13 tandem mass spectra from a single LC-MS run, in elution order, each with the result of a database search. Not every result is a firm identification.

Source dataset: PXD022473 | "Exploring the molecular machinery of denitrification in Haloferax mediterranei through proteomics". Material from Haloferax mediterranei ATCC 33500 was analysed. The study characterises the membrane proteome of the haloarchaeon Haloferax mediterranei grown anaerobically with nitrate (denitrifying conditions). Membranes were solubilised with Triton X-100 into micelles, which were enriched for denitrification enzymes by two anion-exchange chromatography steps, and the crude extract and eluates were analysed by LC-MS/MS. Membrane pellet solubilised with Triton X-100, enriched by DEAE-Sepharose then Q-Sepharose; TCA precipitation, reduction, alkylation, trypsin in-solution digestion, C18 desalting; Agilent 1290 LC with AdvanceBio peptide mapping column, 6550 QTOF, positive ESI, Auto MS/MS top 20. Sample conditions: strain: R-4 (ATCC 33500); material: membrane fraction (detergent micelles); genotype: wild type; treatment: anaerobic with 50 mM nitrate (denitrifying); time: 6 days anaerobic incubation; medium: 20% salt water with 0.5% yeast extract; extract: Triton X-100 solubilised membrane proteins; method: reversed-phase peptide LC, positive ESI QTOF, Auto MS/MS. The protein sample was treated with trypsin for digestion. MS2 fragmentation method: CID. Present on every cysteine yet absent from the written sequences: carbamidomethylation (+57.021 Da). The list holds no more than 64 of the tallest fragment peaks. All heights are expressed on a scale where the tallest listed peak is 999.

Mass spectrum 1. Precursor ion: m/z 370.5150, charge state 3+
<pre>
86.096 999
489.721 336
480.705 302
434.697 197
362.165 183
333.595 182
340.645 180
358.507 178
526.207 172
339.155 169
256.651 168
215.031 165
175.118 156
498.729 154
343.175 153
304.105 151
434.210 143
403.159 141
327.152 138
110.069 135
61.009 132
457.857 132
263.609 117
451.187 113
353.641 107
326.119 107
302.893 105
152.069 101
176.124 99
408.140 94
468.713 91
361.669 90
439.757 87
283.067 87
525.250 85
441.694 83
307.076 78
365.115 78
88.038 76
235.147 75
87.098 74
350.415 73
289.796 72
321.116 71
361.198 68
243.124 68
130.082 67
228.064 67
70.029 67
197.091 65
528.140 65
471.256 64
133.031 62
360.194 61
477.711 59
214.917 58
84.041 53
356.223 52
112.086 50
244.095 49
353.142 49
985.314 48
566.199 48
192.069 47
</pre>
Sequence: unassigned

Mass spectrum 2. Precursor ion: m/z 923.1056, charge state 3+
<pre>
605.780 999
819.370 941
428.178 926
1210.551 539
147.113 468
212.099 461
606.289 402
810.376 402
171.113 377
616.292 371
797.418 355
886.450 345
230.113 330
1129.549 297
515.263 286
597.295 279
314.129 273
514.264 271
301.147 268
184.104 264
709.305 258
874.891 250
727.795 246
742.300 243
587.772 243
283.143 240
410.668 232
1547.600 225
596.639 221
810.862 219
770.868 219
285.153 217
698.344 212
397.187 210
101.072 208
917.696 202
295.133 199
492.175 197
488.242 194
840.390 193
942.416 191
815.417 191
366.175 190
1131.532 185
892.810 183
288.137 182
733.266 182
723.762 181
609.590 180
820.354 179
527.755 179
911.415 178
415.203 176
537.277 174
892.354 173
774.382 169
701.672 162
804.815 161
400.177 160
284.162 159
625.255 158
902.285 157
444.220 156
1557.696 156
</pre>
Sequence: SAAAGGVTTVADQPNTDPTTTTGDGFDAK via the M+1 peak
Certainty: fairly confident, 90%
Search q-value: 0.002
Fragment assignments: [(101.072, "imm. Q"), (147.113, "y(1)"), (171.113, "internal VA"), (212.099, "b(3)-H2O"), (230.113, "b(3)"), (283.143, "b(4)-H2O"), (285.153, "internal AGGV"), (301.147, "b(4)"), (397.187, "b(6)-H2O"), (428.178, "internal PNTD"), (514.264, "b(7)"), (515.263, "b(7) 13C"), (537.277, "y(5)"), (597.295, "b(8)-H2O"), (605.780, "y(12)^2"), (698.344, "b(9)-H2O"), (709.305, "y(7)"), (797.418, "b(10)-H2O"), (810.376, "y(8)"), (810.862, "y(16)-NH3^2"), (815.417, "b(10)"), (819.370, "y(16)^2"), (874.891, "y(17)-NH3^2"), (886.450, "b(11)"), (911.415, "y(9)"), (1129.549, "b(13)"), (1210.551, "y(12)")]

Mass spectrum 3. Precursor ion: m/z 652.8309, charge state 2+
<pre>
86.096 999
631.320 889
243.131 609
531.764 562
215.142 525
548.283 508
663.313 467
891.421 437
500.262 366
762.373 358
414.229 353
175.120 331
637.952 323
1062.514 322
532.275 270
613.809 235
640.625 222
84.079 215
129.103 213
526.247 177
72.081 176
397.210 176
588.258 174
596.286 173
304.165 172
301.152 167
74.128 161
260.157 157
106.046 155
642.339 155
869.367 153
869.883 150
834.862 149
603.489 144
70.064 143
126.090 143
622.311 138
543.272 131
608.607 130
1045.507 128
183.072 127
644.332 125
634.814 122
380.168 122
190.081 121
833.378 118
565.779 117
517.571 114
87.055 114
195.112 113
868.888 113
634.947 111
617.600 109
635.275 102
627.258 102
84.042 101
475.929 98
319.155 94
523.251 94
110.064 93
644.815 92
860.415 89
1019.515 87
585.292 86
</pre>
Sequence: LEK[Carbamyl]EVDMLER
Certainty: fairly confident, 90%
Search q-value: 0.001
Fragment assignments: [(72.081, "imm. V"), (86.096, "imm. L/I"), (175.120, "y(1)"), (215.142, "a(2)"), (243.131, "b(2)"), (304.165, "y(2)"), (397.210, "b(3)-NH3"), (414.229, "b(3)"), (523.251, "y(8)-NH3^2"), (526.247, "b(4)-NH3"), (531.764, "y(8)^2"), (543.272, "b(4)"), (548.283, "y(4)"), (565.779, "b(9)^2"), (596.286, "y(9)^2"), (642.339, "b(5)"), (663.313, "y(5)"), (762.373, "y(6)"), (891.421, "y(7)"), (1045.507, "y(8)-NH3"), (1062.514, "y(8)")]

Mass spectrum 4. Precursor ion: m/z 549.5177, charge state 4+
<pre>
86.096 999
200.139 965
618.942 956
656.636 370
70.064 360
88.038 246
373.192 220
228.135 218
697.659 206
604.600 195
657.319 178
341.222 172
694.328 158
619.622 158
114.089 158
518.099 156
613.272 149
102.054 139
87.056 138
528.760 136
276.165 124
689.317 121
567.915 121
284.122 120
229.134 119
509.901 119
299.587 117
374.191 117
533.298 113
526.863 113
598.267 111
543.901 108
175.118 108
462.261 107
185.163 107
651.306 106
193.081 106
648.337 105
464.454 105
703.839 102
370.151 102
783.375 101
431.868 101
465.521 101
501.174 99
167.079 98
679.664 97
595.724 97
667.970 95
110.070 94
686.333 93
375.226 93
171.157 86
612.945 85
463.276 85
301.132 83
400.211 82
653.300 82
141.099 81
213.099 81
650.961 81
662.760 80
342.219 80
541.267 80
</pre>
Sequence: NLIPTGLHGHGWEPDASVTR + a potassium ion in place of a proton (+37.956 Da) (site open)
Certainty: tentative, 40%
Fragment assignments: [(70.064, "imm. P"), (86.096, "imm. L/I"), (87.056, "a(1)"), (88.038, "imm. D"), (110.070, "imm. H"), (175.118, "y(1)"), (200.139, "a(2)"), (228.135, "b(2)"), (276.165, "y(2)"), (284.122, "internal PDA"), (341.222, "b(3)"), (373.192, "y(7)^2"), (375.226, "y(3)"), (462.261, "y(4)"), (533.298, "y(5)"), (618.942, "y(17)^3"), (656.636, "y(18)^3"), (694.328, "y(19)^3")]

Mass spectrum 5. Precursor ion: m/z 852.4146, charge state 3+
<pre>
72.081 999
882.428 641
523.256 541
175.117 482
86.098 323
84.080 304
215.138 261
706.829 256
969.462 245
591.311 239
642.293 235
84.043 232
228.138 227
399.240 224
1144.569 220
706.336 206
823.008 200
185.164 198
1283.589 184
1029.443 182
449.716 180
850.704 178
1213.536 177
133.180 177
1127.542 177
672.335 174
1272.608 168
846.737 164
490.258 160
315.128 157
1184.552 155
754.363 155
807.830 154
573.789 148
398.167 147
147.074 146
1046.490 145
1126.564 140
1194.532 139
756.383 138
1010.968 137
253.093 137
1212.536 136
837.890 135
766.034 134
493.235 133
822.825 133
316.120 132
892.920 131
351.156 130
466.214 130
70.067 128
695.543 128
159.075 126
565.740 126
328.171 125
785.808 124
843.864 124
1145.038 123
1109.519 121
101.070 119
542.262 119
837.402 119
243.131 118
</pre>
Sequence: unidentified

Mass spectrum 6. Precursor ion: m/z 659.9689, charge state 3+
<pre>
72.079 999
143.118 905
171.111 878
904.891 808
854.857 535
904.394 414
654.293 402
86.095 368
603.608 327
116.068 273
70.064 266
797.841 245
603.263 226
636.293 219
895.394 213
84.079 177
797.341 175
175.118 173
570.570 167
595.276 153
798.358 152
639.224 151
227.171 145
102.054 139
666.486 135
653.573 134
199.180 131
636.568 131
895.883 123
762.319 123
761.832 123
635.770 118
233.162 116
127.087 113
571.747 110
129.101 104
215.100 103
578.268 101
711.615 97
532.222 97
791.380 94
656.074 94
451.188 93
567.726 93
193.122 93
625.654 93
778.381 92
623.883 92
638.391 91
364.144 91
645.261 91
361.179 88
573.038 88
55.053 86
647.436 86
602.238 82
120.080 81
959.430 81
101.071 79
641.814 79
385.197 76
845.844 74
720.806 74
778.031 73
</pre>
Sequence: AVVDAGEINAYEIFSGER, carrying a calcium ion in place of two protons (+37.947 Da) at an undetermined site
Certainty: doubtful, 25%
Fragment assignments: [(72.079, "imm. V"), (86.095, "imm. L/I"), (102.054, "imm. E"), (120.080, "imm. F"), (143.118, "a(2)"), (171.111, "b(2)"), (175.118, "y(1)"), (215.100, "internal VD"), (361.179, "y(3)"), (578.268, "y(5)-NH3"), (595.276, "y(5)"), (603.263, "y(16)^3"), (654.293, "prec-NH3^3"), (761.832, "y(13)^2"), (797.341, "y(14)^2"), (797.841, "y(14)^2 13C"), (845.844, "y(15)-H2O^2"), (854.857, "y(15)^2"), (895.394, "y(16)-H2O^2"), (895.883, "y(16)-NH3^2"), (904.394, "y(16)^2"), (904.891, "y(16)^2 13C")]

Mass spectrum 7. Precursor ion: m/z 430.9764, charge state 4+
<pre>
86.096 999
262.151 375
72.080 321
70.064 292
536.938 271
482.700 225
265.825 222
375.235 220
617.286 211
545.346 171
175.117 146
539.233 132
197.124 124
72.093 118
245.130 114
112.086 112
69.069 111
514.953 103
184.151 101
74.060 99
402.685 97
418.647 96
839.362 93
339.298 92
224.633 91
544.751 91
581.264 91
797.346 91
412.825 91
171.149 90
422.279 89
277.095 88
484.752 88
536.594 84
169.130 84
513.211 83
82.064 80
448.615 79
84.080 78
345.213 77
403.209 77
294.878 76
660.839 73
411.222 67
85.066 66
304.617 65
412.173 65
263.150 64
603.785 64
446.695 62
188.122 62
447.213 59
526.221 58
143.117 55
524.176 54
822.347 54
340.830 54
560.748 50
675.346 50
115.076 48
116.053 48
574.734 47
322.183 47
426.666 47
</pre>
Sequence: LPVVDETGDLVGLISR and a calcium ion in place of two protons (+37.947 Da), position not fixed by the fragments
Certainty: tentative, 40%
Fragment assignments: [(70.064, "imm. P"), (72.080, "imm. V"), (74.060, "imm. T"), (86.096, "imm. L/I"), (112.086, "imm. R-NH3"), (175.117, "y(1)"), (188.122, "y(3)^2"), (262.151, "y(2)"), (375.235, "y(3)"), (411.222, "internal PVVD"), (545.346, "y(5)")]

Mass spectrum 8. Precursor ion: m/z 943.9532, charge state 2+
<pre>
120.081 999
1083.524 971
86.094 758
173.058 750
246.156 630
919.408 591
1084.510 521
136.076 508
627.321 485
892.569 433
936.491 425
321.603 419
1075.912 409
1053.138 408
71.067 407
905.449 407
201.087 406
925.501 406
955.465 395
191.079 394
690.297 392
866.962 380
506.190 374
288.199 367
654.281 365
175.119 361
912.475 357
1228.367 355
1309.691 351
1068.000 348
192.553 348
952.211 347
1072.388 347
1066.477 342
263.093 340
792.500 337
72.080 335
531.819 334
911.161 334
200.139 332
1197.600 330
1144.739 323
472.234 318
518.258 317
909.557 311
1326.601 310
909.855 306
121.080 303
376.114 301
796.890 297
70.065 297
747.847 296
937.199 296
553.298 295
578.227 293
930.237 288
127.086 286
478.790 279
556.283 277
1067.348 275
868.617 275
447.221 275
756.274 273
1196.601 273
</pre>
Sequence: GDADFALIQNDVAYFAR via the M+1 peak
Certainty: leaning, 75%
Not ruled out: GDADFALIQ[Deamidated]NDVAYFAR [doubtful, 5%]
The extra dalton could be deamidation or an isotope peak.
Fragment assignments, assuming the first: [(72.080, "imm. V"), (86.094, "imm. L/I"), (120.081, "imm. F"), (136.076, "imm. Y"), (173.058, "b(2)"), (175.119, "y(1)"), (246.156, "y(2)"), (447.221, "internal DFAL"), (506.190, "b(5)"), (556.283, "y(4)"), (627.321, "y(5)"), (955.465, "y(8)"), (1083.524, "y(9)"), (1196.601, "y(10)"), (1197.600, "y(10) 13C"), (1309.691, "y(11)")]

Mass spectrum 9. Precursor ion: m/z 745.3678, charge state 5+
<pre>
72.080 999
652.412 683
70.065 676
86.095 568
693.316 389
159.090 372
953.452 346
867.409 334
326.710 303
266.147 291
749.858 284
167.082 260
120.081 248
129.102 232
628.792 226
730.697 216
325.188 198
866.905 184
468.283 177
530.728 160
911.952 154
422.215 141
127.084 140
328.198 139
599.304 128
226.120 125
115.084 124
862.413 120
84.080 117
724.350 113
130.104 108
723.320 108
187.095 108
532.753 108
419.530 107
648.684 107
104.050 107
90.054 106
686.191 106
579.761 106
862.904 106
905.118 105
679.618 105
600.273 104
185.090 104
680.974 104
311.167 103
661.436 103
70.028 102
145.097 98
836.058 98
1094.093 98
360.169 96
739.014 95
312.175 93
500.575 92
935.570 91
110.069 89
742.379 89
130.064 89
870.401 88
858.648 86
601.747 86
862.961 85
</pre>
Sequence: HAVHPGESMGGPVELPQVWAFSADDGDPSVPGPILR via the M+1 peak
Certainty: fairly confident, 90%
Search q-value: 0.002
Fragment assignments: [(70.065, "imm. P"), (72.080, "imm. V"), (86.095, "imm. L/I"), (104.050, "imm. M"), (110.069, "imm. H"), (120.081, "imm. F"), (159.090, "imm. W"), (167.082, "internal PS-H2O"), (185.090, "internal PS"), (226.120, "internal PQ"), (325.188, "internal PQV"), (326.710, "y(6)^2"), (419.530, "b(13)^3"), (468.283, "y(9)^2"), (530.728, "b(11)^2"), (599.304, "b(6)"), (628.792, "b(13)^2"), (652.412, "y(6)"), (693.316, "b(14)^2"), (749.858, "b(15)^2"), (862.413, "b(17)^2"), (911.952, "b(18)^2"), (935.570, "y(9)")]

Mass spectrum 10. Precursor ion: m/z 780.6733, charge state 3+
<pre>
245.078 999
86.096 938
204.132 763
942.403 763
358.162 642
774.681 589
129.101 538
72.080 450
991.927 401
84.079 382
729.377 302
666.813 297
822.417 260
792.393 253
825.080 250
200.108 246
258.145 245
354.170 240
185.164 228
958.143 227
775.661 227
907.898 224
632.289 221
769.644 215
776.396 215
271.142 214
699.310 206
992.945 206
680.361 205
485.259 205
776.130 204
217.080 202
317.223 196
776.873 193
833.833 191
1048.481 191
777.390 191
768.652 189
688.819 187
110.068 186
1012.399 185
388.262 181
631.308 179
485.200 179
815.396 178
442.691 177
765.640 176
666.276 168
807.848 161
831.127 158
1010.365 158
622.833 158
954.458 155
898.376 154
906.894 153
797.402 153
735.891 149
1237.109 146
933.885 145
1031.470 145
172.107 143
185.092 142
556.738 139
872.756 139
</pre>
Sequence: DELVAEAEDHIDDAVEYAIGK with a calcium ion in place of two protons (+37.947 Da) (unlocalised)
Certainty: tentative, 40%
Fragment assignments: [(72.080, "imm. V"), (86.096, "imm. L/I"), (204.132, "y(2)"), (217.080, "a(2)"), (245.078, "b(2)"), (317.223, "y(3)"), (358.162, "b(3)"), (388.262, "y(4)"), (680.361, "y(6)"), (774.681, "prec-H2O^3"), (833.833, "y(15)-NH3^2"), (898.376, "y(16)-NH3^2"), (906.894, "y(16)^2"), (933.885, "y(17)-NH3^2"), (942.403, "y(17)^2"), (991.927, "y(18)^2"), (1010.365, "b(9)"), (1012.399, "b(18)^2"), (1048.481, "y(19)^2")]

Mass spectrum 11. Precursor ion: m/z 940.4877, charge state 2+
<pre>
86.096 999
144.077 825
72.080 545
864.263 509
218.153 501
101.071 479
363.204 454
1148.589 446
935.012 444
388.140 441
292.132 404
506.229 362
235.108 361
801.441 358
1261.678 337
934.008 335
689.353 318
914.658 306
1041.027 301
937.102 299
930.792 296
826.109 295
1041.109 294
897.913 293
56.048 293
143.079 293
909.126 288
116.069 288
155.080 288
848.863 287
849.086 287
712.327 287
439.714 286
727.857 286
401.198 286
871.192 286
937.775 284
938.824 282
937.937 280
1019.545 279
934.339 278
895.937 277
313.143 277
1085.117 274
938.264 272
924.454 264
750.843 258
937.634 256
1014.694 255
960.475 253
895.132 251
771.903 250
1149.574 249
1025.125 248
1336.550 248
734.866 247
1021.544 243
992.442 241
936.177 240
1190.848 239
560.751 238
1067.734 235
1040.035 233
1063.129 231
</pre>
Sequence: FSGVDLIEFALN[Deamidated]QNLAK
Certainty: tentative, 40%
Not ruled out: FSGVDLIEFALNQ[Deamidated]NLAK [doubtful, 25%]; FSGVDLIEFALNQN[Deamidated]LAK [doubtful, 25%]
The peaks do not settle the modification site.
Fragment assignments, assuming the first: [(72.080, "imm. V"), (86.096, "imm. L/I"), (101.071, "imm. Q"), (218.153, "y(2)"), (235.108, "b(2)"), (292.132, "b(3)"), (506.229, "b(5)"), (801.441, "y(7)"), (1019.545, "y(9)"), (1148.589, "y(10)"), (1261.678, "y(11)")]

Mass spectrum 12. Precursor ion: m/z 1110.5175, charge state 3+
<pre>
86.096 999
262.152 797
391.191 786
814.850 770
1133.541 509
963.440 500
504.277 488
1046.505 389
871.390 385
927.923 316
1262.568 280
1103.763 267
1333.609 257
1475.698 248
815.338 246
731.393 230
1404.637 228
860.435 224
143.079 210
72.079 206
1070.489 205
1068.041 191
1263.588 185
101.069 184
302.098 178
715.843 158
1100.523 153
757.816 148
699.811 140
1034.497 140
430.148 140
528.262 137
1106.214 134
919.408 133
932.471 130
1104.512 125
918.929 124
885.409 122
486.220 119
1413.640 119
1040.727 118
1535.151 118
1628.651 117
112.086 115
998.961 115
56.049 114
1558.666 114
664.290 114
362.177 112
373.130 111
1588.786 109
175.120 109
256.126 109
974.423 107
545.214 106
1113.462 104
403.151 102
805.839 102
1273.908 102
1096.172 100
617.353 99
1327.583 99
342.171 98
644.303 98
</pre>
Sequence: [Carbamyl]-AEEIRQDGQEQADDIIAAAESDAENILESR
Certainty: leaning, 80%
Fragment assignments: [(86.096, "imm. L/I"), (112.086, "imm. R-NH3"), (175.120, "y(1)"), (262.152, "y(2)"), (302.098, "internal ADD"), (373.130, "b(3)"), (391.191, "y(3)"), (486.220, "b(4)"), (504.277, "y(4)"), (617.353, "y(5)"), (664.290, "b(11)^2"), (699.811, "b(12)^2"), (731.393, "y(6)"), (805.839, "b(14)-H2O^2"), (814.850, "b(14)^2"), (860.435, "y(7)"), (871.390, "b(15)^2"), (885.409, "b(7)"), (918.929, "b(16)-H2O^2"), (919.408, "b(16)-NH3^2"), (927.923, "b(16)^2"), (963.440, "b(17)^2"), (998.961, "b(18)^2"), (1034.497, "b(19)^2"), (1046.505, "y(9)"), (1070.489, "b(9)"), (1104.512, "prec-H2O^3"), (1133.541, "y(10)"), (1262.568, "y(11)"), (1327.583, "b(11)"), (1333.609, "y(12)"), (1404.637, "y(13)"), (1413.640, "b(26)^2"), (1475.698, "y(14)"), (1588.786, "y(15)"), (1628.651, "b(14)")]

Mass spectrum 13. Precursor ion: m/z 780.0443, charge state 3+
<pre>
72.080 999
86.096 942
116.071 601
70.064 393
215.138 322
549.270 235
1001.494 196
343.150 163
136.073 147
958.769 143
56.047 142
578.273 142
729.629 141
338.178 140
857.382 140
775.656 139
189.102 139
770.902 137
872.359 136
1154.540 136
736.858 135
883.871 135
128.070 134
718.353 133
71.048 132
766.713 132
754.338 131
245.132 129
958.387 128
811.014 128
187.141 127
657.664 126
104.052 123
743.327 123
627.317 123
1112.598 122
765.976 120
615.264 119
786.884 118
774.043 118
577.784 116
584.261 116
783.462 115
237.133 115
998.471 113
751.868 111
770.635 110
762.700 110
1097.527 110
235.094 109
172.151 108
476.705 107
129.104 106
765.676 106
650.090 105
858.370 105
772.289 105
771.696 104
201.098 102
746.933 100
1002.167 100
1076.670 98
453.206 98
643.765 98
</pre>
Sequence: LPEDEIDSVVGVVENFEDHVP
Certainty: fairly confident, 90%
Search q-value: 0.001
Fragment assignments: [(70.064, "imm. P"), (72.080, "imm. V"), (86.096, "imm. L/I"), (116.071, "y(1)"), (215.138, "y(2)"), (584.261, "b(5)"), (743.327, "y(6)"), (774.043, "prec-H2O^3"), (857.382, "y(7)"), (998.471, "b(9)"), (1097.527, "b(10)"), (1154.540, "b(11)")]